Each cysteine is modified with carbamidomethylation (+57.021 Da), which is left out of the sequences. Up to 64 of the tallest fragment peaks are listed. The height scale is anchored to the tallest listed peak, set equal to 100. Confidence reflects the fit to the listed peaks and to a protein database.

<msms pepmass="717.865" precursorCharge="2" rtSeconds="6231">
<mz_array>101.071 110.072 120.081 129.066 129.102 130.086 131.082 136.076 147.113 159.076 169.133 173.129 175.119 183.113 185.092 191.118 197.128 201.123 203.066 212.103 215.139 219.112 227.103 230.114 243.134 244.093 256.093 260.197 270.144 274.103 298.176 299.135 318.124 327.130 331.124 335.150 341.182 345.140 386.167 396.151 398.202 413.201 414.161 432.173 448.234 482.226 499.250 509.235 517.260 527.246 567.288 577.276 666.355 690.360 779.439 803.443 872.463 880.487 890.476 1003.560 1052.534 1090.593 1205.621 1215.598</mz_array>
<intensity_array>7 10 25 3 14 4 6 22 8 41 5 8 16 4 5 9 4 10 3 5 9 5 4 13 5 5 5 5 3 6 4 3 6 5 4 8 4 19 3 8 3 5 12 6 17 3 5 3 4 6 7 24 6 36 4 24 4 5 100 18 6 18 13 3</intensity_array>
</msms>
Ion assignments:
y7	890.476
b2	159.076
y5	690.360
y4	577.276
y6	803.443
b4	345.140
y8	1003.560
y9	1090.593
y3	448.234
y1	175.119
y10	1205.621
b3	230.114
b5-H2O	414.161
int. SI	201.123
int. LE-CO	215.139
int. SI-CO	173.129
y2	335.150
int. GA-CO	101.071
y2-NH3	318.124
a2	131.082
b5	432.173
int. ADS	274.103
b6-H2O	527.246
int. LE	243.134
int. GAD	244.093
b4-H2O	327.130
b3-H2O	212.103
int. ADS-H2O	256.093
int. GADS	331.124
y7-H2O	872.463
int. SI-H2O	183.113
int. GA	129.066
int. DS	203.066
Candidate sequences:
1. TGADSISLLELCR (confidence 99%)
PTMs: only the fixed ones
Theoretical neutral mass: 1433.7184 Da
Bonds covered: 11 of 12
Protein: Double-strand-break repair protein rad21 homolog (LOC127367119, A0A8C4I684)
Location: 581-593
Taxon: Dicentrarchus labrax
Precursor neutral mass: 1433.715 Da

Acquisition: This one is from Dicentrarchus labrax. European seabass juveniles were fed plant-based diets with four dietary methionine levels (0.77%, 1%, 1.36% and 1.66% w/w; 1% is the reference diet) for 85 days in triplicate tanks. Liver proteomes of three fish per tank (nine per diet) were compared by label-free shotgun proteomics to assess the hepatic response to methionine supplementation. Recorded for this sample: material: liver; time: 85 days of feeding. The protease here was trypsin. Tandem mass spectra were obtained on Q Exactive.